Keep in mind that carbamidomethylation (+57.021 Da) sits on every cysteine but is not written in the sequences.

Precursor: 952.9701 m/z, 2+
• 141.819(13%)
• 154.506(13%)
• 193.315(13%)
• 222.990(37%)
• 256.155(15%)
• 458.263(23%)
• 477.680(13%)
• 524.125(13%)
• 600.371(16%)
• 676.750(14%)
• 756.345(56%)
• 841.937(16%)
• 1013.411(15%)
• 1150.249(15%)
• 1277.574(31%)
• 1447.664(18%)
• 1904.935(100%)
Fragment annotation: 756.35 (y7), 1277.57 (y11), 1447.66 (y13 +GL), 458.26 (b4), 1904.94 (prec)
Peptide: KISEGLYATWGPHACSK - low, 60%

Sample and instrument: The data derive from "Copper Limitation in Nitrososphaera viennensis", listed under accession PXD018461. Material from Nitrososphaera viennensis EN76 was analysed. The sample: strain: EN76; material: cells; treatment: copper limitation (TETA chelator); time: 13 days; extract: TRIzol protein extract. Enzyme used for proteolysis: trypsin. Instrument for these spectra: Q Exactive Plus. Fragment m/z values are singly charged equivalents where a charge could be assigned, and as recorded otherwise.